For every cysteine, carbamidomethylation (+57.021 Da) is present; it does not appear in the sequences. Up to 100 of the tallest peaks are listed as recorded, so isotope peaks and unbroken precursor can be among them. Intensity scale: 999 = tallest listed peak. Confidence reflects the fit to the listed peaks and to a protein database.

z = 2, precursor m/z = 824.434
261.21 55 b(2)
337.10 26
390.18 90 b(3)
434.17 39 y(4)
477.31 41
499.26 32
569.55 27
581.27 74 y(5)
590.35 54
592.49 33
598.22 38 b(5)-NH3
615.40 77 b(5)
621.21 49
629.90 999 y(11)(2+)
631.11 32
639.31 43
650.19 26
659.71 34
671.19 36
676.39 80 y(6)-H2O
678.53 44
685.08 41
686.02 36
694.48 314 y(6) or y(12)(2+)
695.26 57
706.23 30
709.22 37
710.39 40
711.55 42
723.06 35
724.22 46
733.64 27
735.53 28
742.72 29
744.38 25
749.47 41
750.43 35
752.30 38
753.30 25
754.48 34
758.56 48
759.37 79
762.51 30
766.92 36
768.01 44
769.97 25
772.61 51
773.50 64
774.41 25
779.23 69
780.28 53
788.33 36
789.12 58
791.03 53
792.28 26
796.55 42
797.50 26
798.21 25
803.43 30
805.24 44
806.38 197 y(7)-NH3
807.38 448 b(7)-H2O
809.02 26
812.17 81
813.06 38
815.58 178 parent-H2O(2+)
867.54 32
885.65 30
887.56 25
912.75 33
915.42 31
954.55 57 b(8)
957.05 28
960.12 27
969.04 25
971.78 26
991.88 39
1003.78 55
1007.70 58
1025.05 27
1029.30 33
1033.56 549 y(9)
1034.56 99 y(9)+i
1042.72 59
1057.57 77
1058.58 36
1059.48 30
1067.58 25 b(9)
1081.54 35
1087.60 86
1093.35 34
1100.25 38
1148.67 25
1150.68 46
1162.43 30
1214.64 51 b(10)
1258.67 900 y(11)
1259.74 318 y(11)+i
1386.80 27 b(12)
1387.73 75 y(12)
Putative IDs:
#1 LFEPQPLELFATDK: very high
Modifications: none
Intensity explained: 60%
Bonds covered: 7 of 13
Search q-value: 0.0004
Specificity: one end was not made by the enzyme
Residues whose order the peaks leave open: L1-F2, P4-Q5, P6-E8, A11-T12, D13-K14

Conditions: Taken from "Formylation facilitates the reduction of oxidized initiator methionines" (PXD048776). organism=Escherichia coli. The study asks how formylation or acetylation of initiator methionines affects their oxidation and their enzymatic reduction by methionine sulfoxide reductases. These two runs appear to be in vitro assays of a formylated MobB N-terminal substrate reduced by MsrA or by MsrB. Sample conditions: method: C18 nanoLC, Orbitrap Fusion Lumos, positive mode, DDA CID. Enzymatic digestion was performed using trypsin. Peptide fragmentation: CID. Expect fragment mass errors of up to 0.5 m/z.